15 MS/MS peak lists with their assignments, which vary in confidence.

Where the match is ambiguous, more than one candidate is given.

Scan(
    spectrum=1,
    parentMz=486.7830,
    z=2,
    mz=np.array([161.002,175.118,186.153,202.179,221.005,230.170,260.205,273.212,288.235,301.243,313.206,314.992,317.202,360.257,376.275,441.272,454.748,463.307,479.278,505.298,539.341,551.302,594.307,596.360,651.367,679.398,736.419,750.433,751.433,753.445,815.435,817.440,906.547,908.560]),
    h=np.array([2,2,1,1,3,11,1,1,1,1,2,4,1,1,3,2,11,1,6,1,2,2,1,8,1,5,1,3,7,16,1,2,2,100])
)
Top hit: unidentified
Measured neutral mass: 971.551 Da

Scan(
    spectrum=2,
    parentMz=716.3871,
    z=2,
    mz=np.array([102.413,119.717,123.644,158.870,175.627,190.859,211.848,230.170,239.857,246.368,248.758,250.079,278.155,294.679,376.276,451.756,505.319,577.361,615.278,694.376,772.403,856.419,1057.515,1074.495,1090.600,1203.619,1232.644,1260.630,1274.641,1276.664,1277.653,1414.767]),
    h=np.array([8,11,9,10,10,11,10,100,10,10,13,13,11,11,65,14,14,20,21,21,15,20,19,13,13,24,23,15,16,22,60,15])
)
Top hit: unassigned
Measured neutral mass: 1430.760 Da

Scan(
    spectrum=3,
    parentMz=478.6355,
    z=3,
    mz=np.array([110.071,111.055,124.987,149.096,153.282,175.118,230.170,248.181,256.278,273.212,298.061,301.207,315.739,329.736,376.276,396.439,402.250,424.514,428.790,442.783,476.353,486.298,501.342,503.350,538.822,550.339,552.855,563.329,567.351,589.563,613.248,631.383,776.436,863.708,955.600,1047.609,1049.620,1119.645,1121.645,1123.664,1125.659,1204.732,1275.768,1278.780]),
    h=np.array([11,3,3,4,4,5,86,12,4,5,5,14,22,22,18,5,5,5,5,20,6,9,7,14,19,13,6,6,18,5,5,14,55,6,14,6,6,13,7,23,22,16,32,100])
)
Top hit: [+229.1629]-AK[+229.1629]PESSK[+229.1629]
Probability correct: 75%
Next best: something else [25%]
Measured neutral mass: 1432.885 Da
Peak annotations: 376.276 [y1 +K[+229.1629]], 550.339 [y3 +SS], 776.436 [y5 +PE], 567.351 [y6++ +K[+229.1629]], 301.207 [b1 +[+229.1629]-A], 329.736 [b2++ +K[+229.1629]], 442.783 [b4++ +PE], 486.298 [b5++ +S], 273.212 [a1], 230.170 [whole tag]

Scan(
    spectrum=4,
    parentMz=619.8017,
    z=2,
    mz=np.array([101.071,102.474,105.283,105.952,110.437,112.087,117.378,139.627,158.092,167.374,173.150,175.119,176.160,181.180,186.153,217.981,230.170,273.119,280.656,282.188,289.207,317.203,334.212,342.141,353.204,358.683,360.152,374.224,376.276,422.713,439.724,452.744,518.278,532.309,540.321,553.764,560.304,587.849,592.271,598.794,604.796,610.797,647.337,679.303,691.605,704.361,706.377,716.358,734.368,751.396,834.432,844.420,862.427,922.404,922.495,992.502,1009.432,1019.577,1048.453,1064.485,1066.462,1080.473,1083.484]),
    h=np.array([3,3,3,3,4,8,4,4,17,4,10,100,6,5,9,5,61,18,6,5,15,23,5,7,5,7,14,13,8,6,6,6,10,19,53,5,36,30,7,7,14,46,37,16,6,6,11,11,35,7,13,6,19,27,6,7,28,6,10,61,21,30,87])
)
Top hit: [+229.1629]-SGWSSQSDR
Probability correct: 95%
Chemical formula: C48[13C]4H80N15[15N]O19
Matched intensity: 57%
Measured neutral mass: 1237.589 Da
Order taken from the database: S7-D8
Peak annotations: 175.119 [y1 +R], 592.271 [y5], 679.303 [y6 +S], 922.404 [y8 +GW], 317.203 [b1 +[+229.1629]-S], 374.224 [b2 +G], 560.304 [b3 +W], 647.337 [b4 +S], 734.368 [b5 +S], 862.427 [b6 +Q], 1064.485 [b8 +SD], 158.092 [y1-NH3], 273.119 [y2-NH3], 360.152 [y3-NH3], 716.358 [b5-H2O], 844.420 [b6-H2O], 289.207 [a1], 532.309 [a3], 706.377 [a5], 834.432 [a6], 610.797 [precursor-H2O++], 101.071 [imm Q], 112.087 [imm R-NH3], 230.170 [whole tag]

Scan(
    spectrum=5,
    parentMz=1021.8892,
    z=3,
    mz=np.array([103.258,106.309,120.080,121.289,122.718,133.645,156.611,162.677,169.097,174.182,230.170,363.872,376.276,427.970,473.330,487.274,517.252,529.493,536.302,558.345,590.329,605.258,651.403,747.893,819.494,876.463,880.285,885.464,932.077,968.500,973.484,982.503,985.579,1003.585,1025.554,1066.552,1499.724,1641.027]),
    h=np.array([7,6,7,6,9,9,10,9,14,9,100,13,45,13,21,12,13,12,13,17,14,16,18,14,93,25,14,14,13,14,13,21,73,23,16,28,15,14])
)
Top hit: [+229.1629]-EAGLQASRPPEEPSTPSPALPAQFK[+229.1629]
Probability correct: 90%
Chemical formula: C131[13C]8H221N33[15N]2O42
Matched intensity: 45%
Measured neutral mass: 3062.646 Da
Order taken from the database: E1-G3, L4-E12, P13-S17, P18-A19, P21-A22, Q23-F24
Peak annotations: 376.276 [y1 +K[+229.1629]], 651.403 [y3 +QF], 819.494 [y5 +PA], 487.274 [b3 +[+229.1629]-EAG], 747.893 [b12++], 982.503 [b17++], 1066.552 [b19++ +PA], 1025.554 [b8-NH3], 120.080 [imm F], 230.170 [whole tag]

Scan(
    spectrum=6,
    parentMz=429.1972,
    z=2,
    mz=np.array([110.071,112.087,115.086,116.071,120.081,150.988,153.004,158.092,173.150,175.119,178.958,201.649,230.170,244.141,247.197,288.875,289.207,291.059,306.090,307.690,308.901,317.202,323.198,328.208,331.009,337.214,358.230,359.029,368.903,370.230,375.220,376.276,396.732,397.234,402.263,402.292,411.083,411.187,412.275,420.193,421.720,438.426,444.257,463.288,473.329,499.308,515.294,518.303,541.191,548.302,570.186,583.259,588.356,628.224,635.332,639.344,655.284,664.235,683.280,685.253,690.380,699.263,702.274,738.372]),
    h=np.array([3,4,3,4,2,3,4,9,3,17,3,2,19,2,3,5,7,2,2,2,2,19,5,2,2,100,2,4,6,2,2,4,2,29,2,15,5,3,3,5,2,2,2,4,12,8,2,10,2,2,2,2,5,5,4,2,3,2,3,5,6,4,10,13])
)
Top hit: no peptide assigned
Measured neutral mass: 856.380 Da

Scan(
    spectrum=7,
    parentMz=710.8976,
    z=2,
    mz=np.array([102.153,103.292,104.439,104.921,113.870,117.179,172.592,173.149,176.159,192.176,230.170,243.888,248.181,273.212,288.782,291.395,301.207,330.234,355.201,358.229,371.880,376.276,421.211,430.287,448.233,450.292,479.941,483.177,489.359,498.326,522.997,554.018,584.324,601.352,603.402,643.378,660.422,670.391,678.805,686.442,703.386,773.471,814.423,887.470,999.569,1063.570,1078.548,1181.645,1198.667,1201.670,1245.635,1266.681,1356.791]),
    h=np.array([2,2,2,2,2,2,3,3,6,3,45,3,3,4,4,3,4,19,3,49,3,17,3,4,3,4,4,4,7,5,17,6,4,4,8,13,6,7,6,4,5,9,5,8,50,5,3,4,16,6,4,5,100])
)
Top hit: [+229.1629]-QPESM[+15.9949]NLK[+229.1629]
Probability correct: 70%
Next best: something else [30%]
Measured neutral mass: 1419.781 Da
Peak annotations: 376.276 [y1 +K[+229.1629]], 489.359 [y2 +L], 603.402 [y3 +N], 1063.570 [y7], 358.229 [b1 +[+229.1629]-Q], 584.324 [b3 +PE], 686.442 [y4-CH4SO], 773.471 [y5-CH4SO], 999.569 [y7-CH4SO], 330.234 [a1], 230.170 [whole tag]

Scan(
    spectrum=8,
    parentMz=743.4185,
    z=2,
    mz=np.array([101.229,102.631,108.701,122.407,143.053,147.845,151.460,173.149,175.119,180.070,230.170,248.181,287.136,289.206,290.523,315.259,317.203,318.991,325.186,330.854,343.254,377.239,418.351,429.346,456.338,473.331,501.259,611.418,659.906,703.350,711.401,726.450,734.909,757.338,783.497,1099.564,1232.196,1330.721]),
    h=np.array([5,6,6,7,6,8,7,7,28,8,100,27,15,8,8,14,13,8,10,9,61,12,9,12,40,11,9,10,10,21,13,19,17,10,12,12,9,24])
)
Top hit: no confident match
Measured neutral mass: 1484.822 Da

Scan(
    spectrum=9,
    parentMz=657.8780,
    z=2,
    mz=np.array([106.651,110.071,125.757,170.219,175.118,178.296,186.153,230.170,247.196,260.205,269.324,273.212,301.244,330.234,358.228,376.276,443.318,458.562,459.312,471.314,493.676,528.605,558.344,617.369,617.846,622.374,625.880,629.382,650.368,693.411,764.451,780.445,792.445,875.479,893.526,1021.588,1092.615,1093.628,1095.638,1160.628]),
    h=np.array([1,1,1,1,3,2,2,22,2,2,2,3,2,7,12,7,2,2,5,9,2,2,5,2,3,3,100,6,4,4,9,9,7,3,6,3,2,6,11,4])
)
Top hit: [+229.1629]-QLSAYM[+15.9949]K[+229.1629]
Probability correct: 85%
Next best: something else [15%]
Chemical formula: C53[13C]8H101N11[15N]2O16S
Matched intensity: 78%
Protein: Cytoplasmic dynein 1 heavy chain 1 (DYNC1H1, A0A8C0S0J3)
Location: 657-663
Protein's organism: Canis lupus
Measured neutral mass: 1313.741 Da
Order taken from the database: none
Peak annotations: 376.276 [y1 +K[+229.1629]], 358.228 [b1 +[+229.1629]-Q], 471.314 [b2 +L], 558.344 [b3 +S], 629.382 [b4 +A], 792.445 [b5 +Y], 459.312 [y2-CH4SO], 622.374 [y3-CH4SO], 693.411 [y4-CH4SO], 780.445 [y5-CH4SO], 893.526 [y6-CH4SO], 875.479 [b6-CH4SO], 330.234 [a1], 443.318 [a2], 764.451 [a5], 625.880 [precursor-CH4SO++], 230.170 [whole tag]

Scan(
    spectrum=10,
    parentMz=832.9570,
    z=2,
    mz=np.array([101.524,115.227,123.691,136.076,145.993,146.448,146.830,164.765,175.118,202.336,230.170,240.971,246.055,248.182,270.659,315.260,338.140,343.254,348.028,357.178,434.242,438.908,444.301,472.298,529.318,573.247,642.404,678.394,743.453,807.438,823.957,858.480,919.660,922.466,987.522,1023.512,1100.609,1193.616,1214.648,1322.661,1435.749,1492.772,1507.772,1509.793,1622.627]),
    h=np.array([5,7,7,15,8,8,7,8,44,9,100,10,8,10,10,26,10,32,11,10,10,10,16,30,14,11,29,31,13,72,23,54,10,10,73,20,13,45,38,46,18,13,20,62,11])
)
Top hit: [+229.1629]-IEEDTGLLYLNR
Probability correct: 70%
Next best: something else [30%]
Measured neutral mass: 1663.899 Da
Peak annotations: 175.118 [y1 +R], 678.394 [y5], 1193.616 [y10], 1322.661 [y11 +E], 343.254 [b1 +[+229.1629]-I], 472.298 [b2 +E], 987.522 [b7], 1100.609 [b8 +L], 315.260 [a1], 444.301 [a2], 823.957 [precursor-H2O++], 136.076 [imm Y], 230.170 [whole tag]

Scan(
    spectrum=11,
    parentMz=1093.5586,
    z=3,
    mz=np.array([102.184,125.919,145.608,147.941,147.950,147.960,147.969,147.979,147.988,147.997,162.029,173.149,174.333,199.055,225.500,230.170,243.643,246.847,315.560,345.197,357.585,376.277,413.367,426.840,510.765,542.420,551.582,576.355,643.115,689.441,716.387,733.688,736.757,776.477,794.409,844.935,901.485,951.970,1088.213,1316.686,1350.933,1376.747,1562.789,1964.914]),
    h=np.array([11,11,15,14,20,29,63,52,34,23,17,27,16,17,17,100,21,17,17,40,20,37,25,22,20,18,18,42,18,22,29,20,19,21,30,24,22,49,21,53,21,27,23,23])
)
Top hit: no peptide assigned
Measured neutral mass: 3277.654 Da

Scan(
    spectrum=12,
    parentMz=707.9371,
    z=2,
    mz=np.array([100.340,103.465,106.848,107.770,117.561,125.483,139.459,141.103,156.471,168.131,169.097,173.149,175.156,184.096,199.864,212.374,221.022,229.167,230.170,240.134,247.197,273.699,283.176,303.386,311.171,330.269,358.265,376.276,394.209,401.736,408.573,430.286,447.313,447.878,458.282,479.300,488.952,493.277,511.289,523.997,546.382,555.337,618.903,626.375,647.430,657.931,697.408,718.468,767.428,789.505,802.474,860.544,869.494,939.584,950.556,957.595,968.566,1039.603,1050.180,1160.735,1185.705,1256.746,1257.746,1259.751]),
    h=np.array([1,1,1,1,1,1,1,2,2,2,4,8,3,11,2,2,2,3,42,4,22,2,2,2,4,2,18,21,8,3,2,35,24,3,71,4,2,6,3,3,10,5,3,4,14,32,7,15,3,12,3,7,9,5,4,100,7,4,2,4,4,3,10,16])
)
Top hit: none found
Measured neutral mass: 1413.860 Da

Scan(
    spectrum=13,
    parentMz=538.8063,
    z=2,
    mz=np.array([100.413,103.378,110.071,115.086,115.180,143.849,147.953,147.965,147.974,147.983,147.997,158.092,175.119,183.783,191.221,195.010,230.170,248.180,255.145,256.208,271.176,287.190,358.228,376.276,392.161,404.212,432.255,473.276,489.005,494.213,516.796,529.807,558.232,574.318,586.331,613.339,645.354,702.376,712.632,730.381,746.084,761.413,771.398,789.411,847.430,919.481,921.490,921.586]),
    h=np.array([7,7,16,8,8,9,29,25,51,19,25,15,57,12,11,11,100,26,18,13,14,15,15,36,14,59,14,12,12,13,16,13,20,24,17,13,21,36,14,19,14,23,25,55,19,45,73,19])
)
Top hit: [+229.1629]-GWTAGSLR
Probability correct: 95%
Chemical formula: C45[13C]4H78N13[15N]O13
Matched intensity: 37%
Measured neutral mass: 1075.598 Da
Order taken from the database: W2-T3
Peak annotations: 175.119 [y1 +R], 432.255 [y4 +GSL], 287.190 [b1 +[+229.1629]-G], 574.318 [b3 +WT], 645.354 [b4 +A], 702.376 [b5 +G], 789.411 [b6 +S], 158.092 [y1-NH3], 271.176 [y2-NH3], 586.331 [y6-H2O], 771.398 [b6-H2O], 761.413 [a6], 230.170 [whole tag]

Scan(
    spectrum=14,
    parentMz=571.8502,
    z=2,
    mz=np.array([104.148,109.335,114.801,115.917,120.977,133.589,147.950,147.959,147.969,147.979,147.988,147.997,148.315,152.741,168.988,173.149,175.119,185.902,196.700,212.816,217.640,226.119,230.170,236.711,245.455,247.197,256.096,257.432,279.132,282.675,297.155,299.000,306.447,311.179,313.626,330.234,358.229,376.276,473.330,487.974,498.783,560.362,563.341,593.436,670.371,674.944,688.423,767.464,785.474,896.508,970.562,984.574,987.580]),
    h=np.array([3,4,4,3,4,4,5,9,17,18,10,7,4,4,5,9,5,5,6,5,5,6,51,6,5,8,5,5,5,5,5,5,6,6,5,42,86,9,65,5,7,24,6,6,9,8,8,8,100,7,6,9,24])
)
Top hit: not identified
Measured neutral mass: 1141.686 Da

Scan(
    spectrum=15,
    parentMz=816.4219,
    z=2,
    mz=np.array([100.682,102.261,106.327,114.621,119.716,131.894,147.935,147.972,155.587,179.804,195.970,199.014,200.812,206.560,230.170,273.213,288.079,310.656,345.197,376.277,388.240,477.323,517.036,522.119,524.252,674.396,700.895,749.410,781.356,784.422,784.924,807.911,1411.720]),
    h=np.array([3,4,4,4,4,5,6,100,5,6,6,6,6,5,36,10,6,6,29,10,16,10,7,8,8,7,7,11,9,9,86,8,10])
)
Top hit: no peptide assigned
Measured neutral mass: 1630.829 Da

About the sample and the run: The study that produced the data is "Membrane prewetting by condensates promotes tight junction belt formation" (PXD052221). The sample was sourced from Canis lupus familiaris. Time-resolved APEX2 proximity proteomics of ZO-1 in MDCK-II cells after a calcium switch, to follow how tight junction composition changes during belt assembly. Samples are compared with the calcium-depleted state (time zero) using TMT10plex labelling. The enzyme used for digestion was trypsin. For these measurements the instrument was Orbitrap Fusion Lumos.